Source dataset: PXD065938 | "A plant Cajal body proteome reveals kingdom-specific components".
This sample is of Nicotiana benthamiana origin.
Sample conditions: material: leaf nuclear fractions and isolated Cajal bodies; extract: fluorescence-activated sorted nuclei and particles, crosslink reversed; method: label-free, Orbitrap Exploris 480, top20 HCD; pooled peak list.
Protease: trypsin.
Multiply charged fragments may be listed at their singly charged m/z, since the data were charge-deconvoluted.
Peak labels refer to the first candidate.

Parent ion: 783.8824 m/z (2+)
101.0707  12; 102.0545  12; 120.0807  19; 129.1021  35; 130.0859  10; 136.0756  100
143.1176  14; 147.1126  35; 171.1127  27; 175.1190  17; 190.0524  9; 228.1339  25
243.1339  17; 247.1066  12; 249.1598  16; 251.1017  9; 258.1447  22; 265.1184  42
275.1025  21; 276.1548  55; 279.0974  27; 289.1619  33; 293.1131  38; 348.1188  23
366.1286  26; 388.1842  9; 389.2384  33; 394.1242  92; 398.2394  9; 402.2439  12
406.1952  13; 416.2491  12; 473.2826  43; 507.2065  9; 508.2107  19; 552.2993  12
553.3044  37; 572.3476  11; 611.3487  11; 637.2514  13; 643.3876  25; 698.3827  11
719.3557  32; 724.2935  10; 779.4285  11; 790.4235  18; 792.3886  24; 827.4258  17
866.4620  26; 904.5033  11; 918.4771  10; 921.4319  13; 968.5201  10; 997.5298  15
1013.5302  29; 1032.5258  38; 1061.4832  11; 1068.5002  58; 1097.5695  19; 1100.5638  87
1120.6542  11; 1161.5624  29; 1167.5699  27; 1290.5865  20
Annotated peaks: 175.12 = y1 +R | 289.16 = y3 +GG | 402.24 = y4 +L | 473.28 = y5 +A | 572.35 = y6 +V | 643.39 = y7 +A | 790.42 = y8 +M(+15.99) | 918.48 = y9 +Q | 1032.53 = y10 +N | 1161.56 = y11 +E | 719.36 = y13++ +YL | 293.11 = b2 +(+42.01)-SY | 406.20 = b3 +L | 968.52 = y10-CH4SO | 1097.57 = y11-CH4SO | 275.10 = b2-H2O | 388.18 = b3-H2O | 102.05 = a1 | 265.12 = a2 | 228.13 = internal LGG | 101.07 = Q immonium | 136.08 = Y immonium
Shortlist:
* (+42.01)-SYLENQM(+15.99)AVALGGR, 80%
* anything else, 20%